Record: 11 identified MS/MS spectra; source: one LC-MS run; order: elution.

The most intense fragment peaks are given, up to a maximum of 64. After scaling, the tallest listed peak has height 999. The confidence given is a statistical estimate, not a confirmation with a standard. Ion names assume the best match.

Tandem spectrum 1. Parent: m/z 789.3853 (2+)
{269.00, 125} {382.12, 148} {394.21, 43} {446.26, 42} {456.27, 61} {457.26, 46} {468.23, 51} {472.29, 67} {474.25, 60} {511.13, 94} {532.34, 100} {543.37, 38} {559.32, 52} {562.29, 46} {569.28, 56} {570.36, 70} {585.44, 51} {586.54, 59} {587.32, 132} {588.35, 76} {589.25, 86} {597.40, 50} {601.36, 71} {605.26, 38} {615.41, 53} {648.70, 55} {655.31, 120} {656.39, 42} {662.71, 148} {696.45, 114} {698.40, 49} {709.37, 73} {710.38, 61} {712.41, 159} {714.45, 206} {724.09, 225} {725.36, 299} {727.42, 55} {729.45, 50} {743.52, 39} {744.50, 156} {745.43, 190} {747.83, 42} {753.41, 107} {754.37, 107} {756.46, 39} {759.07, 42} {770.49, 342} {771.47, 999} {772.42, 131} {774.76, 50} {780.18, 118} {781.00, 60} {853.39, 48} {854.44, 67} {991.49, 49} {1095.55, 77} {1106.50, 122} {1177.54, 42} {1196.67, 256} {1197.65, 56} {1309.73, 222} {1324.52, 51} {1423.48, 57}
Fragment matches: 472.29 is y4, 587.32 is y5, 853.39 is y7, 1095.55 is y9, 1196.67 is y10, 1309.73 is y11, 655.31 is y11++, 724.09 is y12++, 269.00 is b2, 382.12 is b3, 597.40 is b5, 725.36 is b6, 854.44 is b7, 991.49 is b8, 1106.50 is b9, 1177.54 is b10, 589.25 is b10++, 1324.52 is b11, 662.71 is b11++, 1423.48 is b12, 712.41 is b12++, 570.36 is y5-NH3, 780.18 is precursor-H2O++, 1197.65 is y10 iso1
ID: MHITNQEHDAFVK(+8)
Chance of being right: 99%
Precursor neutral mass: 1576.756 Da
Stretches of unproven order: none

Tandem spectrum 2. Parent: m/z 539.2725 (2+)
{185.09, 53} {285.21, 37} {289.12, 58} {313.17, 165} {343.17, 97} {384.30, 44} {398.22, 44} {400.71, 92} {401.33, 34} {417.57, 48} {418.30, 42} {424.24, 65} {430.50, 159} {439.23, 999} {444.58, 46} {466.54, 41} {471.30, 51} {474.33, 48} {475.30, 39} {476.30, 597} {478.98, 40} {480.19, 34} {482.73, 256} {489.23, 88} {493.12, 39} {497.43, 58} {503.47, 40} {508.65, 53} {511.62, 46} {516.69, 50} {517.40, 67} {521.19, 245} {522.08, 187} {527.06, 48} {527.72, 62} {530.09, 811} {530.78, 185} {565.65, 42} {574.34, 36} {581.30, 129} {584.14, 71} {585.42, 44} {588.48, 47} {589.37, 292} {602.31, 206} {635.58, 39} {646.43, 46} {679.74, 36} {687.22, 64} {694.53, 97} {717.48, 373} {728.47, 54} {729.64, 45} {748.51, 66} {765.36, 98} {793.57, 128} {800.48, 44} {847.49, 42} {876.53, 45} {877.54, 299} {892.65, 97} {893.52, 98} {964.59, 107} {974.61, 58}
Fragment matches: 185.09 is y1, 313.17 is y2, 476.30 is y3, 589.37 is y4, 717.48 is y5, 877.54 is y6, 439.23 is y6++, 964.59 is y7, 482.73 is y7++, 489.23 is b4, 602.31 is b5, 765.36 is b6, 893.52 is b7, 343.17 is b3-H2O, 471.30 is b4-H2O, 876.53 is b7-NH3, 574.34 is a5, 530.09 is precursor-H2O++
ID: LSC(cam)QLYQR(+10)
Chance of being right: 99%
Precursor neutral mass: 1076.530 Da
Stretches of unproven order: none

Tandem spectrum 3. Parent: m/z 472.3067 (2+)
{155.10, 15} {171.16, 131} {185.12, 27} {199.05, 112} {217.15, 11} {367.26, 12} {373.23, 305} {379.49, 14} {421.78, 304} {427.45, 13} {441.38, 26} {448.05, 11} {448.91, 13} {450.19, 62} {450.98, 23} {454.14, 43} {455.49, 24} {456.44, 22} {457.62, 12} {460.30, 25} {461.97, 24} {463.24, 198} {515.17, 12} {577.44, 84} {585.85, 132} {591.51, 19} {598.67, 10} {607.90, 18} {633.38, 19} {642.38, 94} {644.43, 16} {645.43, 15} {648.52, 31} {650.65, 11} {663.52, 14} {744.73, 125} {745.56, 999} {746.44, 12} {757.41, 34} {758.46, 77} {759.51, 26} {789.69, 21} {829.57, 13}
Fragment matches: 577.44 is y5, 648.52 is y6, 745.56 is y7, 373.23 is y7++, 421.78 is y8++, 199.05 is b2, 367.26 is b4, 789.69 is b8, 171.16 is a2, 463.24 is precursor-H2O++, 746.44 is y7 iso1
ID: TPPAPVLLK(+8)
Chance of being right: 99%
Precursor neutral mass: 942.599 Da
Stretches of unproven order: P5-L8

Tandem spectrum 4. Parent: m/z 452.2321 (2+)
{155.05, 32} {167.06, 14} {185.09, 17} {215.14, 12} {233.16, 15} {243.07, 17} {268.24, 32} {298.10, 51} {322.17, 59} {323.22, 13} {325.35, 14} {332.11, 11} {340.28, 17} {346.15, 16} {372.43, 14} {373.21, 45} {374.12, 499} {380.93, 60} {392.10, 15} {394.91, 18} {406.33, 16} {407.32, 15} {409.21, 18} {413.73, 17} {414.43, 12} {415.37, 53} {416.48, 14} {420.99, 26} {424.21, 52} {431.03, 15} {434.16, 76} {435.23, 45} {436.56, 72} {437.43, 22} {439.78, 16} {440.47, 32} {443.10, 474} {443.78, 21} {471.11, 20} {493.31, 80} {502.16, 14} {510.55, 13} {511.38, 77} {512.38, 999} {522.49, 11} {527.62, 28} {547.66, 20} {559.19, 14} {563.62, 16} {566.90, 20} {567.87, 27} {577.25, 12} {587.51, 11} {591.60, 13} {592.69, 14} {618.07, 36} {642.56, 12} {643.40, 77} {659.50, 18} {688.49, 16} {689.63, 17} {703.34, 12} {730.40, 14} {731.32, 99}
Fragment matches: 155.05 is y1, 268.24 is y2, 415.37 is y3, 512.38 is y4, 643.40 is y5, 322.17 is y5++, 374.12 is b3-H2O, 731.32 is b6-H2O, 443.10 is precursor-H2O++, 416.48 is y3 iso1
ID: EMMPFIK(+8)
Chance of being right: 99%
Precursor neutral mass: 902.450 Da
Stretches of unproven order: E1-M2

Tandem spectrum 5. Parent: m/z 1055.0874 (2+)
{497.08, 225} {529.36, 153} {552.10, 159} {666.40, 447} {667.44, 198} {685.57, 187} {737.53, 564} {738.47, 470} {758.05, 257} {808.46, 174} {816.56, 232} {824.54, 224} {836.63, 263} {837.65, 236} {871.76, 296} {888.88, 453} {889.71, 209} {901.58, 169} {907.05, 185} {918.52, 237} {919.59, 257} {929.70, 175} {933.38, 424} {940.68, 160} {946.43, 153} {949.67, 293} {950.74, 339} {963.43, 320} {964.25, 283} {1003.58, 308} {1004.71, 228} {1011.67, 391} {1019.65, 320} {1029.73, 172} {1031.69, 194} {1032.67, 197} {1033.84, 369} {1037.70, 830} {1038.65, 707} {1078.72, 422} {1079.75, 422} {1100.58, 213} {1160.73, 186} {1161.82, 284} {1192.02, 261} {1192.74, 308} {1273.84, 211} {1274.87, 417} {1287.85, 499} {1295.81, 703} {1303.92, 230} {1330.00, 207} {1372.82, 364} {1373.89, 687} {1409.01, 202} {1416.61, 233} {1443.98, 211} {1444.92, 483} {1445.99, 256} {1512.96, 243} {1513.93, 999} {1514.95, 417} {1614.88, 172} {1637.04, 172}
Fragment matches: 666.40 is y6, 737.53 is y7, 836.63 is y8, 949.67 is y9, 1078.72 is y10, 1512.96 is y14, 918.52 is b9, 1031.69 is b10, 1160.73 is b11, 1273.84 is b12, 1372.82 is b13, 1443.98 is b14, 901.58 is b9-NH3, 963.43 is y18++ or b19++, 667.44 is y6 iso1
ID: IALANNPSHLEIVAPVVEGR(+10)
Chance of being right: 90%
Precursor neutral mass: 2108.160 Da
Stretches of unproven order: I1-N6, P7-H9, P15-R20

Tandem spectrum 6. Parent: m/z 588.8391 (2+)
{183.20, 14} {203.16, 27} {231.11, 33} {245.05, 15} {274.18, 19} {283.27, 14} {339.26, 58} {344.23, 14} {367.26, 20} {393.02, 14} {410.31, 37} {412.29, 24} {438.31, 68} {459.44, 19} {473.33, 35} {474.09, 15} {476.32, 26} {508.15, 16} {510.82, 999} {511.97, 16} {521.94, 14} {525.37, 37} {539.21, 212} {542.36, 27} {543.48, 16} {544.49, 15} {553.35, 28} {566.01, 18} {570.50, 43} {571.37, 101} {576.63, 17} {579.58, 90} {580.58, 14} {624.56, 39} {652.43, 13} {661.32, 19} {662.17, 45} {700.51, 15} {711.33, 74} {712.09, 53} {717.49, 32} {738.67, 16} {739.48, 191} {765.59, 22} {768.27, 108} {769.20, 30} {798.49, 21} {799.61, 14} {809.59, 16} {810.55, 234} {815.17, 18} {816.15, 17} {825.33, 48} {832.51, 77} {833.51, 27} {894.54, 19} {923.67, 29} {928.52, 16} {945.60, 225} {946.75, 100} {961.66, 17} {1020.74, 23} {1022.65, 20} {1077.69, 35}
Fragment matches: 283.27 is y3, 412.29 is y4, 525.37 is y5, 739.48 is y7, 810.55 is y8, 1020.74 is y10, 510.82 is y10++, 1077.69 is y11, 539.21 is y11++, 367.26 is b4, 438.31 is b5, 553.35 is b6, 765.59 is b8, 1022.65 is b11, 339.26 is a4, 410.31 is a5, 579.58 is precursor-H2O++
ID: VGPLADVLEGAK(+8)
Chance of being right: 99%
Precursor neutral mass: 1175.664 Da
Stretches of unproven order: P3-L4, G10-A11

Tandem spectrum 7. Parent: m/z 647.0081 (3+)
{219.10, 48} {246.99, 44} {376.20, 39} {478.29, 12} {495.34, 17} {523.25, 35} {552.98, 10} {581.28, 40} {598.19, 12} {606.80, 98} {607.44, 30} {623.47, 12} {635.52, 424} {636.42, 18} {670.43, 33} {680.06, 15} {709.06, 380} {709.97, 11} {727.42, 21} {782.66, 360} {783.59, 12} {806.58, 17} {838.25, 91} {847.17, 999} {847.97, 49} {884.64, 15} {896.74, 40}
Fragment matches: 581.28 is y5, 606.80 is y11++, 635.52 is y12++, 709.06 is y13++, 782.66 is y14++, 847.17 is y15++, 896.74 is y16++, 246.99 is b2, 376.20 is b3, 523.25 is b4, 670.43 is b5, 727.42 is b6, 838.25 is y15-H2O++, 219.10 is a2
ID: FVEFFGPGVQHLPLADR(+10)
Chance of being right: 99%
Precursor neutral mass: 1938.002 Da
Stretches of unproven order: P7-L12, P13-R17

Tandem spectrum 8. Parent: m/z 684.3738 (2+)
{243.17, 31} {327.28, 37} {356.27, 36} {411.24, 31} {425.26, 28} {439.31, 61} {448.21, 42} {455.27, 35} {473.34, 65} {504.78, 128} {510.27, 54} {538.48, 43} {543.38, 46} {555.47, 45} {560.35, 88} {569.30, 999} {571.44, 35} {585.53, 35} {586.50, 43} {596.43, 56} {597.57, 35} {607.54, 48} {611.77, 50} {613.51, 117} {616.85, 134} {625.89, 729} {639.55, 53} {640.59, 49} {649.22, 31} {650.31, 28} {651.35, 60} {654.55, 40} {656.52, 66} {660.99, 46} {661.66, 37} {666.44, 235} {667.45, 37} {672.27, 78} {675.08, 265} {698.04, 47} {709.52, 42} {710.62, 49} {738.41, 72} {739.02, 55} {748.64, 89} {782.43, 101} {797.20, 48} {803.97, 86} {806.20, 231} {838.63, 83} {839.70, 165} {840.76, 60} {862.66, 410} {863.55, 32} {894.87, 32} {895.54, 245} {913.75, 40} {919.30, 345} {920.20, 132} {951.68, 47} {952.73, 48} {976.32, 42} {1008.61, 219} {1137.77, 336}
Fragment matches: 473.34 is y4, 586.50 is y5, 596.43 is b6, 782.43 is b8, 895.54 is b9, 1008.61 is b10, 504.78 is b10++, 1137.77 is b11, 569.30 is b11++, 625.89 is b12++, 455.27 is y4-H2O, 666.44 is b7-NH3, 560.35 is b11-H2O++, 439.31 is a5
ID: R(+10)GDGAESVIIELV
Chance of being right: 99%
Precursor neutral mass: 1366.733 Da
Stretches of unproven order: R1-E6, S7-V8

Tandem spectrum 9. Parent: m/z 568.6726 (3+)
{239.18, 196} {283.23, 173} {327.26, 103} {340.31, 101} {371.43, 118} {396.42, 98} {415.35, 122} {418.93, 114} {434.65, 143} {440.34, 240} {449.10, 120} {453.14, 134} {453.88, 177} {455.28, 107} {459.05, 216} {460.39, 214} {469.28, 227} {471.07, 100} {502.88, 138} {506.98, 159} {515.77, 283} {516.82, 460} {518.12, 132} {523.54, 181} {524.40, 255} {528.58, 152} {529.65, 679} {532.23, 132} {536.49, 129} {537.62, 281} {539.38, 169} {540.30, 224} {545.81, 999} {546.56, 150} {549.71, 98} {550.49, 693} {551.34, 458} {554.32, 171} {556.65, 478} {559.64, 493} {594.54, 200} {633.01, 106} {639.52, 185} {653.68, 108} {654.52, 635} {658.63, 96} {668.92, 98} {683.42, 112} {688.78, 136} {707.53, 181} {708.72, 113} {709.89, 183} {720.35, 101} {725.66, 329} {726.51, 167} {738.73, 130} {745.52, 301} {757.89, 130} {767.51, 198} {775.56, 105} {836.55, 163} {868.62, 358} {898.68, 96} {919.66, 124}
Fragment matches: 440.34 is y4, 539.38 is y5, 654.52 is y6, 767.51 is y7, 868.62 is y8, 707.53 is b7, 836.55 is b8, 418.93 is b8++, 469.28 is b9++, 633.01 is b12++, 683.42 is b13++, 775.56 is b15++, 516.82 is b10-H2O++
ID: VPIVANLETLDVTALK(+8)
Chance of being right: 90%
Precursor neutral mass: 1702.996 Da
Stretches of unproven order: V1-L7, A14-L15

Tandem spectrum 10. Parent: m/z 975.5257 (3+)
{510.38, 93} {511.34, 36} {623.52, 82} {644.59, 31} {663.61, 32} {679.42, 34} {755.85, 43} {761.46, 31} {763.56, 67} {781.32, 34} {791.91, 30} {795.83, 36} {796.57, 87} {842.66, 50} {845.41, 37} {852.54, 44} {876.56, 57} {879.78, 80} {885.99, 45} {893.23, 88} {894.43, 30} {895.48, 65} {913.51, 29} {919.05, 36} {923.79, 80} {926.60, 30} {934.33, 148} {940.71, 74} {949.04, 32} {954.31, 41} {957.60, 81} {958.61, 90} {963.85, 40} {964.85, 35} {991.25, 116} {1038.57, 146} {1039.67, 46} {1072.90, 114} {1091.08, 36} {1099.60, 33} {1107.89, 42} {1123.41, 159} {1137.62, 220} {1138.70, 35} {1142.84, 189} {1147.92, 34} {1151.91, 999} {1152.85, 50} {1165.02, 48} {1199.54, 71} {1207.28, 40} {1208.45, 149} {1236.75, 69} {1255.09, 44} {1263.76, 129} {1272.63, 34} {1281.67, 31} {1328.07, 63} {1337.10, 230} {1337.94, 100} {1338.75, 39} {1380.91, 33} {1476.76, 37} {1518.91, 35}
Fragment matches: 644.59 is y6, 1099.60 is y10, 934.33 is y18++, 991.25 is y19++, 1072.90 is y20++, 1123.41 is y21++, 1151.91 is y22++, 1208.45 is y23++, 1337.10 is y25++, 510.38 is b4, 623.52 is b5, 781.32 is b7, 913.51 is b17++, 1142.84 is y22-H2O++, 1137.62 is b10-H2O, 511.34 is b4 iso1, 1138.70 is b10-H2O iso1
ID: (+26)-IIEQIGTYNPTSANAPEIKVDEALALK
Chance of being right: 85%
Precursor neutral mass: 2923.555 Da
Stretches of unproven order: I1-I2, E3-Q4, P10-E17, I18-D21, E22-K27

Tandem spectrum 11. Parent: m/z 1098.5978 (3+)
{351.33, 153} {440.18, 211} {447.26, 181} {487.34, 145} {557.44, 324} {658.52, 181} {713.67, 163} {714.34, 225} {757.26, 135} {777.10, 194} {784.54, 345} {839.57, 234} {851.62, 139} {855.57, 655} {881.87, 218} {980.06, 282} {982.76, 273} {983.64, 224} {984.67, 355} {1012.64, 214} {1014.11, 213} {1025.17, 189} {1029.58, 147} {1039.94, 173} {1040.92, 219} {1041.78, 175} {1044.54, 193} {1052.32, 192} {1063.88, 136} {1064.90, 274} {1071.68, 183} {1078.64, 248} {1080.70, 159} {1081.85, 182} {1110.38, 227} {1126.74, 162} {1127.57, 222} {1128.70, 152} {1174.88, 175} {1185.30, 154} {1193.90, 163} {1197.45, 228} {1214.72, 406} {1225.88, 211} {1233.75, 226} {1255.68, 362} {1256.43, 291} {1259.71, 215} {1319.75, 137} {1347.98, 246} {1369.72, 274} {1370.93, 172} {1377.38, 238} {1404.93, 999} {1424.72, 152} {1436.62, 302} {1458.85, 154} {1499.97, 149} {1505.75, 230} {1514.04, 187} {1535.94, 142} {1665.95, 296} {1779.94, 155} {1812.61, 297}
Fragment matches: 557.44 is y5, 784.54 is y8, 855.57 is y9, 983.64 is y10, 1259.71 is y12, 1458.85 is y14, 1040.92 is y20++, 1424.72 is y28++, 447.26 is b4, 1127.57 is b11, 1214.72 is b12, 777.10 is b15++, 1665.95 is b16, 1255.68 is b24++, 1319.75 is b26++, 1404.93 is b28++, 1514.04 is b30++, 1078.64 is y11-H2O, 1128.70 is b11 iso1
ID: GNQFPEGVNALSPQIIIGAQYIQAAGVAFALK(+8)
Chance of being right: 90%
Precursor neutral mass: 3292.772 Da
Stretches of unproven order: G1-F4, P5-L11, P13-I15, I17-G18, A19-Q20, Y21-I22, A25-G26, F29-A30, L31-K32

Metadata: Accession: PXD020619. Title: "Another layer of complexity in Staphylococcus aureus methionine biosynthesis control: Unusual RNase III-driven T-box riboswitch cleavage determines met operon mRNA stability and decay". Species: Staphylococcus aureus subsp. aureus str. Newman. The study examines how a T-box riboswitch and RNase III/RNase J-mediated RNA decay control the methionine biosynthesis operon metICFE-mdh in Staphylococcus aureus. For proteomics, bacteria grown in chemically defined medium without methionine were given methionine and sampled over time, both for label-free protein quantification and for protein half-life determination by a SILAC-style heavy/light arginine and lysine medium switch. Digestion was done with trypsin. Spectra were acquired by CID fragmentation. MS2 resolution: low (0.5 m/z tolerance).